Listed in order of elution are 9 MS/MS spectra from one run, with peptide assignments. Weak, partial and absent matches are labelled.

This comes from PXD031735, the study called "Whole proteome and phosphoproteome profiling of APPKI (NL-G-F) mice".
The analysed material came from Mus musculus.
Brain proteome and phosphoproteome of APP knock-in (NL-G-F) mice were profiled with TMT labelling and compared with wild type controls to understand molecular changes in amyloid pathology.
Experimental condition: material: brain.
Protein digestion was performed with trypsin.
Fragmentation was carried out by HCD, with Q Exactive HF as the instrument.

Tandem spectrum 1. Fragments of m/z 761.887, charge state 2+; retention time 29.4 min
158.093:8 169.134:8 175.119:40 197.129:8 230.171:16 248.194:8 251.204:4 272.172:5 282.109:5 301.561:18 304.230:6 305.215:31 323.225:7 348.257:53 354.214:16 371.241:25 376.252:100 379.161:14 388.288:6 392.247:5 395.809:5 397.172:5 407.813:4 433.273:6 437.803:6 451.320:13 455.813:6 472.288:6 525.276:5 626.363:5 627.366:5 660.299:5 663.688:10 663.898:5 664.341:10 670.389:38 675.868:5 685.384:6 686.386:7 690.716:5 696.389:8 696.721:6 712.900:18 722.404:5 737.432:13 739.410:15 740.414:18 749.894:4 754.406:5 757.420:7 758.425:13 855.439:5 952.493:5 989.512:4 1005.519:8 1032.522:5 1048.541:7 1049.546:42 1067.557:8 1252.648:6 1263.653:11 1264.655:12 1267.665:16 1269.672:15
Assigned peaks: 175.119 [y1], 371.241 [y3], 472.288 [y4], 670.389 [y6], 376.252 [b1], 685.384 [b4], 158.093 [y1-NH3], 354.214 [y3-NH3], 739.410 [y7-H3PO4], 1048.541 [y10-H3PO4], 754.406 [b5-H3PO4], 348.257 [a1], 169.134 [int(PV-CO)], 197.129 [int(PV)], 305.215 [intact tag], 686.386 [b4 isotope], 740.414 [y7-H3PO4 isotope], 1049.546 [y10-H3PO4 isotope]
Likeliest peptide: (tmtpro)-APPDS(ph)PTTPVR at M+1 - good, 90%
Elemental formula: C57[13C]7H106N15[15N]2O23P
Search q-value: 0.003
From protein: Tau-tubulin kinase 1 (Ttbk1, Q6PCN3)
Organism: Mus musculus

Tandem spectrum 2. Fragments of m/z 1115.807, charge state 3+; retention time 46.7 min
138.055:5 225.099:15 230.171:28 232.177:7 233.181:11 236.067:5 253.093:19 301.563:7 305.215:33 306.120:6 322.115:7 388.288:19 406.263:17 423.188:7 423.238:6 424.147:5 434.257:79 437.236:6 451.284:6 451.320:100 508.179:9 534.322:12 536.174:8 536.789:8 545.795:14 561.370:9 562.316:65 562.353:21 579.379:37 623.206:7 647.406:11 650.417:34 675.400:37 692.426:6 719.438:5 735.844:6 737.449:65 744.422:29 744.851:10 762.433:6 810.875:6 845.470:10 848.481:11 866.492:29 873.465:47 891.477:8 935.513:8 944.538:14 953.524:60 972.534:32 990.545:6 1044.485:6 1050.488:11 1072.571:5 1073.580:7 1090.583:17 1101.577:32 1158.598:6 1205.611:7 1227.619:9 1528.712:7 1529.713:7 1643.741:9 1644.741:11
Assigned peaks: 451.320 [y1], 579.379 [y2], 650.417 [y3], 737.449 [y4], 866.492 [y5], 953.524 [y6], 1090.583 [y7], 545.795 [y7++], 1205.611 [y8], 810.875 [y12++], 434.257 [b1], 562.316 [b2], 675.400 [b3], 561.370 [y2-H2O], 562.353 [y2-NH3], 719.438 [y4-H2O], 848.481 [y5-H2O], 935.513 [y6-H2O], 1072.571 [y7-H2O], 536.789 [y7-H2O++], 744.851 [y11-NH3++], 744.422 [b4-H3PO4], 873.465 [b5-H3PO4], 972.534 [b6-H3PO4], 1101.577 [b7-H3PO4], 1158.598 [b8-H3PO4], 406.263 [a1], 534.322 [a2], 647.406 [a3], 225.099 [int(HS)], 253.093 [int(DH)], 305.215 [intact tag], 1073.580 [y7-H2O isotope]
Likeliest peptide: (tmtpro)-EQLS(ph)EVEGS(ph)GEDDQGDDHSESAQK(tmtpro) at M+1 - firm, 99%
Elemental formula: C116[13C]14H206N32[15N]4O62P2
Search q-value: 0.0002
From protein: Ubiquitin carboxyl-terminal hydrolase 4 (Usp4, P35123)
Organism: Mus musculus

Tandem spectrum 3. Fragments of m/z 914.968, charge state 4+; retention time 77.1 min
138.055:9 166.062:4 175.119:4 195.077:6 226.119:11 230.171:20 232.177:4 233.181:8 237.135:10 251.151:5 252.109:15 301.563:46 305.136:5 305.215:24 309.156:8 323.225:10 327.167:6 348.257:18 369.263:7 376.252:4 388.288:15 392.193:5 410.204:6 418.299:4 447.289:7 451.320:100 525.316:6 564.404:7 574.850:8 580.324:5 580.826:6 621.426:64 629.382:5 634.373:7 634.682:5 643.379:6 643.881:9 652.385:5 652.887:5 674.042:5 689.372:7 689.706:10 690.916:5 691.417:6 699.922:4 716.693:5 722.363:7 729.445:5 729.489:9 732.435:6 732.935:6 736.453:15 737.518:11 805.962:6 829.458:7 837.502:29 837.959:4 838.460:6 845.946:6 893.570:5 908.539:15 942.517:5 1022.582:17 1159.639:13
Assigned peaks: 451.320 [y1], 564.404 [y2], 621.426 [y3], 736.453 [y4], 837.502 [y5], 908.539 [y6], 1022.582 [y7], 1159.639 [y8], 580.324 [y8++], 737.518 [b1], 369.263 [b1++], 893.570 [b3-H3PO4], 447.289 [b3-H3PO4++], 652.385 [b7-H3PO4++], 226.119 [int(PQ)], 237.135 [int(VH)], 251.151 [int(HL)], 252.109 [int(HN)], 305.215 [intact tag], 580.826 [y8++ isotope], 652.887 [b7-H3PO4++ isotope]
Likeliest peptide: (tmtpro)-K(tmtpro)SS(ph)SSVHLM(ox)EPQT(ph)TVVHNATDGIK(tmtpro) at M+2 - speculative, 20% / (tmtpro)-K(tmtpro)SS(ph)SSVHLM(ox)EPQTT(ph)VVHNATDGIK(tmtpro) at M+2 - speculative, 20% / (tmtpro)-K(tmtpro)SS(ph)SS(ph)VHLM(ox)EPQTTVVHNATDGIK(tmtpro) at M+2 - speculative, 10% / (tmtpro)-K(tmtpro)S(ph)SSSVHLM(ox)EPQT(ph)TVVHNATDGIK(tmtpro) at M+2 - speculative, 10% / anything else - tentative, 40%
Same sequence; the site is what is uncertain.

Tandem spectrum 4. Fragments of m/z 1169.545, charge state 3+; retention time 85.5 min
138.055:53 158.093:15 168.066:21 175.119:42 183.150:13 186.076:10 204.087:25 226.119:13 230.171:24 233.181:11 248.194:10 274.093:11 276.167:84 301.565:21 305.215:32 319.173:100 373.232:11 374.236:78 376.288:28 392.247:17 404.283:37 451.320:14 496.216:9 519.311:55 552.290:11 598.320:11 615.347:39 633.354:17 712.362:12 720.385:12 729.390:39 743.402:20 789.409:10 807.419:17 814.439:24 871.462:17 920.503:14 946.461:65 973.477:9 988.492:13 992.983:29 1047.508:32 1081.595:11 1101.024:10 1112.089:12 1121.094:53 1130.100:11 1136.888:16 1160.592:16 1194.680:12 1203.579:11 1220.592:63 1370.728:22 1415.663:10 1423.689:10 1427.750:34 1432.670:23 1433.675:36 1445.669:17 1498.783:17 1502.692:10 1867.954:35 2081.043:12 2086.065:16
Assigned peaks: 175.119 [y1], 276.167 [y2], 615.347 [y5], 729.390 [y6], 1220.592 [y10], 1432.670 [y12], 404.283 [b1], 519.311 [b2], 633.354 [b3], 720.385 [b4], 807.419 [b5], 920.503 [b6], 1423.689 [b11], 158.093 [y1-NH3], 598.320 [y5-NH3], 712.362 [y6-NH3], 789.409 [b5-H2O], 376.288 [a1], 305.215 [intact tag], 1433.675 [y12 isotope]
Likeliest peptide: (tmtpro)-VDNSSLTGESEPQTRS(ph)PDFTNENPLETR at M+2 - tentative, 60% / (tmtpro)-VDNSSLTGESEPQT(ph)RSPDFTNENPLETR at M+2 - speculative, 15% / (tmtpro)-VDNSSLT(ph)GESEPQTRSPDFTNENPLETR at M+2 - speculative, 5% / anything else - speculative, 20%
Same sequence; the site is what is uncertain.
From protein: Sodium/potassium-transporting ATPase subunit alpha-1 (Atp1a1, Q8VDN2)
Organism: Mus musculus

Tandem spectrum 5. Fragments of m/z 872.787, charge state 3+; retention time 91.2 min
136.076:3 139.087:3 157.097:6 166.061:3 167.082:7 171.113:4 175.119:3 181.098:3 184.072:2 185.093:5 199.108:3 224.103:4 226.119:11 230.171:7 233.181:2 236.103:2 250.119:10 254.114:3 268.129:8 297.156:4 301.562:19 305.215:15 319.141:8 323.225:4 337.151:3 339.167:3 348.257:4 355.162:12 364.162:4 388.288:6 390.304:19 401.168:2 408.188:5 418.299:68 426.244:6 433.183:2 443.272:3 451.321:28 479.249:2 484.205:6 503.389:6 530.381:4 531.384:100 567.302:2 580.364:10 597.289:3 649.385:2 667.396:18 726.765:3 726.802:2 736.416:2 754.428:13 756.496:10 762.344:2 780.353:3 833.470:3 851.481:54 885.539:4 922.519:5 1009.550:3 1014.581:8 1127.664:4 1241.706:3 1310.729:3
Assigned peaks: 451.321 [y1], 580.364 [y2], 667.396 [y3], 754.428 [y4], 851.481 [y5], 426.244 [y5++], 922.519 [y6], 1009.550 [y7], 418.299 [b1], 531.384 [b2], 756.496 [b4], 885.539 [b5], 1014.581 [b6], 1127.664 [b7], 1241.706 [b8], 649.385 [y3-H2O], 736.416 [y4-H2O], 833.470 [y5-H2O], 1310.729 [b9-H3PO4], 390.304 [a1], 503.389 [a2], 157.097 [int(PS-CO)], 167.082 [int(PS-H2O)], 171.113 [int(PT-CO)], 181.098 [int(PT-H2O)], 185.093 [int(PS)], 199.108 [int(PT)], 226.119 [int(PQ)], 337.151 [int(PQE-H2O)], 355.162 [int(PQE)], 401.168 [int(PSSE)], 484.205 [int(PQEE)], 597.289 [int(PQEEL)], 305.215 [intact tag]
Likeliest peptide: (tmtpro)-IIPQEELNS(ph)PTSAPSSEK(tmtpro) at M+1 - good, 90% / (tmtpro)-IIPQEELNSPT(ph)SAPSSEK(tmtpro) at M+1 - speculative, 5%
Same sequence; the site is what is uncertain.
Elemental formula: C98[13C]14H186N23[15N]4O41P
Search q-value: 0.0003

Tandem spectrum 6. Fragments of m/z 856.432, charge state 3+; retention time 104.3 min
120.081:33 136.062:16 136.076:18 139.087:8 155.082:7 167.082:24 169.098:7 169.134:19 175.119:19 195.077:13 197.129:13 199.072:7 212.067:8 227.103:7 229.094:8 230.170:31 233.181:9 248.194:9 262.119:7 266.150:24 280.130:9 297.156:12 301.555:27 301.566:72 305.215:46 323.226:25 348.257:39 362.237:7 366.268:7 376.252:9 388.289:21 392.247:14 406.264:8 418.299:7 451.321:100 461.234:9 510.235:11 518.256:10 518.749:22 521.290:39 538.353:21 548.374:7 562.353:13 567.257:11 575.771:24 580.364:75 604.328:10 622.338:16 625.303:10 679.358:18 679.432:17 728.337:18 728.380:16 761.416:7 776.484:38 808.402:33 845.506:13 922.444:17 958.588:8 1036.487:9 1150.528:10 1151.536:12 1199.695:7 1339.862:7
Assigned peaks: 451.321 [y1], 580.364 [y2], 679.432 [y3], 776.484 [y4], 406.264 [b1], 521.290 [b2], 622.338 [b3], 679.358 [b4], 808.402 [b5], 922.444 [b6], 1036.487 [b7], 1150.528 [b8], 562.353 [y2-H2O], 845.506 [y5-H3PO4], 958.588 [y6-H3PO4], 604.328 [b3-H2O], 120.081 [Imm-F], 305.215 [intact tag], 1151.536 [b8 isotope]
Likeliest peptide: (tmtpro)-TDTGENNNVFNLS(ph)PVEK(tmtpro) at M+1 - firm, 98%
Elemental formula: C95[13C]14H175N24[15N]4O40P
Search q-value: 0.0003
From protein: Membrane-associated phosphatidylinositol transfer protein 2 (Pitpnm2, Q6ZPQ6)
Organism: Mus musculus

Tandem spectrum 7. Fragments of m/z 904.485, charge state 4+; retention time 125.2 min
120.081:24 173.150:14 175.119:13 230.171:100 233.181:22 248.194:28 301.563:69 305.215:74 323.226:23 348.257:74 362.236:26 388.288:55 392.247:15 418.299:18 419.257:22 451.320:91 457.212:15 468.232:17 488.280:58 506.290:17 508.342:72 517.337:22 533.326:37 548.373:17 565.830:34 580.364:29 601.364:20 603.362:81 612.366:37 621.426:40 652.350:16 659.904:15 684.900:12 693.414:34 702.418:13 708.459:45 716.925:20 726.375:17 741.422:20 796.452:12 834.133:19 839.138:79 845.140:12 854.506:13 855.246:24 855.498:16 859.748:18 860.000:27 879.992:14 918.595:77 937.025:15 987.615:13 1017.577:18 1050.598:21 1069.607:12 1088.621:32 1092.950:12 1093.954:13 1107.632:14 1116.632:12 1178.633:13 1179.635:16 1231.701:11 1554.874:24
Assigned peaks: 451.320 [y1], 508.342 [y2], 621.426 [y3], 708.459 [y4], 918.595 [y6], 362.236 [b1], 419.257 [b2], 652.350 [b7++], 987.615 [y7-H3PO4], 693.414 [y10-H3PO4++], 937.025 [y15-H3PO4++], 1050.598 [y18-H3PO4++], 488.280 [b3-H3PO4], 601.364 [b4-H3PO4], 517.337 [b5-H3PO4++], 603.362 [b7-H3PO4++], 659.904 [b8-H3PO4++], 716.925 [b10-H3PO4++], 305.215 [intact tag]
Likeliest peptide: (tmtpro)-GGS(ph)LK(tmtpro)GDIGGLTSALDNQRS(ph)PLSLGK(tmtpro) at M+1 - fair, 80% / (tmtpro)-GGS(ph)LK(tmtpro)GDIGGLTS(ph)ALDNQRSPLSLGK(tmtpro) at M+1 - speculative, 10% / (tmtpro)-GGS(ph)LK(tmtpro)GDIGGLT(ph)SALDNQRSPLSLGK(tmtpro) at M+1 - speculative, 5%
Same sequence; the site is what is uncertain.
From protein: Voltage-dependent R-type calcium channel subunit alpha-1E (Cacna1e, Q61290)
Organism: Mus musculus

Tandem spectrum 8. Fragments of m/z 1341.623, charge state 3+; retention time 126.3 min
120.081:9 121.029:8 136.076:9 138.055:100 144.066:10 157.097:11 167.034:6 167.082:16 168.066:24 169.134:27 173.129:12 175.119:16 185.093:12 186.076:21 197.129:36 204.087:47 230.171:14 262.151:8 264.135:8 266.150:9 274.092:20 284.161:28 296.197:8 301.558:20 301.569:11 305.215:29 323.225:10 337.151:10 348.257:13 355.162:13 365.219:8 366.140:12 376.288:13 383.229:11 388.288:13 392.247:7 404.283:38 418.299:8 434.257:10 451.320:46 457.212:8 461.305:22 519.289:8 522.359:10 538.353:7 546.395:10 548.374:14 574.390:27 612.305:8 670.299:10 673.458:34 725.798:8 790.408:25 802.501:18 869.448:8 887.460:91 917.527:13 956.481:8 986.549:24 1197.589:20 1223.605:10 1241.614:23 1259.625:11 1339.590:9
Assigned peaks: 175.119 [y1], 262.151 [y2], 519.289 [y5], 790.408 [y8], 887.460 [y9], 1339.590 [y13], 670.299 [y13++], 404.283 [b1], 461.305 [b2], 574.390 [b3], 673.458 [b4], 802.501 [b5], 917.527 [b6], 869.448 [y9-H2O], 956.481 [y10-H3PO4], 1241.614 [y13-H3PO4], 986.549 [b7-H3PO4], 376.288 [a1], 546.395 [a3], 266.150 [int(SPV-H2O)], 284.161 [int(SPV)], 296.197 [int(PVV)], 383.229 [int(SPVV)], 305.215 [intact tag]
Likeliest peptide: (tmtpro)-VGLVEDS(ph)PSTAGDGDDSPVVSLTVPSTS(ph)PPSSSGLSR at M+2 - fair, 70% / (tmtpro)-VGLVEDSPSTAGDGDDS(ph)PVVSLTVPSTS(ph)PPSSSGLSR at M+2 - speculative, 5% / anything else - speculative, 25%
Same sequence; the site is what is uncertain.

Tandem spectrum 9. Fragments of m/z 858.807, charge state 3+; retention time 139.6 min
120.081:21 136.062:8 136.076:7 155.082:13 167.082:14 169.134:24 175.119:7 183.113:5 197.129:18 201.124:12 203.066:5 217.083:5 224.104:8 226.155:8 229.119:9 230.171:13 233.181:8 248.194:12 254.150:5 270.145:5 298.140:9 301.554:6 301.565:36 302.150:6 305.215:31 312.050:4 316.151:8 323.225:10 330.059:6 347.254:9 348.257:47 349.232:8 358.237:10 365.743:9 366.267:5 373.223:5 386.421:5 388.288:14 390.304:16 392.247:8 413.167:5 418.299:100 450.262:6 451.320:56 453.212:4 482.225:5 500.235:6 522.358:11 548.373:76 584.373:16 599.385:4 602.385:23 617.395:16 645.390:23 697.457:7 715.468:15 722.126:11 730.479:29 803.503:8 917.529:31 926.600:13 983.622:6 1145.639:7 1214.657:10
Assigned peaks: 451.320 [y1], 548.373 [y2], 418.299 [b1], 602.385 [b3], 715.468 [b4], 917.529 [b6], 1145.639 [b8], 617.395 [y3-H3PO4], 730.479 [y4-H3PO4], 365.743 [y4-H3PO4++], 926.600 [y6-H3PO4], 983.622 [y7-H3PO4], 584.373 [b3-H2O], 697.457 [b4-H2O], 1214.657 [b9-H2O], 390.304 [a1], 155.082 [int(GP)], 169.134 [int(PV-CO)], 183.113 [int(SI-H2O)], 197.129 [int(PV)], 201.124 [int(SI)], 203.066 [int(SD)], 229.119 [int(DL)], 254.150 [int(GPV)], 298.140 [int(ISD-H2O)], 302.150 [int(FGP)], 316.151 [int(ISD)], 500.235 [int(PSISD)], 120.081 [Imm-F], 305.215 [intact tag]
Likeliest peptide: (tmtpro)-LPSISDLDSIFGPVLS(ph)PK(tmtpro) at M+1 - good, 95%
Elemental formula: C103[13C]14H192N21[15N]4O36P
From protein: SH3-containing GRB2-like protein 3-interacting protein 1 (Sgip1, Q8VD37)
Organism: Mus musculus